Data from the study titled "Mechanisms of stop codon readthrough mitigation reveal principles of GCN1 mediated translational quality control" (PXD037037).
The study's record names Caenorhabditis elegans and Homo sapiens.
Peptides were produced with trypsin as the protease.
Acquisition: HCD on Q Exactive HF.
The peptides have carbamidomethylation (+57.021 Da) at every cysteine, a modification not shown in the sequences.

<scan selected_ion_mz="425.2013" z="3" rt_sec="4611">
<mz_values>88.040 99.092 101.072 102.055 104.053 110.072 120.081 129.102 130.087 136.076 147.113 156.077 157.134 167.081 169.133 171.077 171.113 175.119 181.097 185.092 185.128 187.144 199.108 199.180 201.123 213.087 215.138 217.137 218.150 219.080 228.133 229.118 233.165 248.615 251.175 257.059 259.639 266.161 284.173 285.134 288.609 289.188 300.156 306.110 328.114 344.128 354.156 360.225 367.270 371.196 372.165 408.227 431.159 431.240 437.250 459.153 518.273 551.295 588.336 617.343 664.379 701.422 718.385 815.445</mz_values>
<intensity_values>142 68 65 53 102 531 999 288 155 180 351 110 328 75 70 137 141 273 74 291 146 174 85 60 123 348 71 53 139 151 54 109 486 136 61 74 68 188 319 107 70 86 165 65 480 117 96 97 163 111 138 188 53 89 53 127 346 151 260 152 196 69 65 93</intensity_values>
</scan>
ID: DPDMPTVSFHK
Certainty: 99%
Elemental formula: C56H84N14O18S; Monoisotopic mass: 1272.5809 Da; Share of listed intensity explained: 58%; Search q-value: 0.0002; From protein: Cell death abnormality protein 1 (ced-1, Q9XWD6); Position in protein: 940-950; Taxon: Caenorhabditis elegans; Neutral mass: 1272.582 Da
Marked peaks: 88.040 is a1, 104.053 is immonium M, 110.072 is immonium H, 120.081 is immonium F, 129.102 is y1-H2O, 130.087 is y1-NH3, 147.113 is y1, 171.113 is int PT-CO, 181.097 is int PT-H2O, 185.092 is a2, 199.108 is int PT, 201.123 is int TV, 213.087 is b2, 259.639 is y4^2, 266.161 is y2-H2O, 284.173 is y2, 285.134 is int FH, 328.114 is b3, 344.128 is int PDM, 354.156 is int SFH-H2O, 372.165 is int SFH, 408.227 is y7^2, 431.159 is a4, 431.240 is y3, 459.153 is b4, 518.273 is y4, 617.343 is y5, 718.385 is y6, 815.445 is y7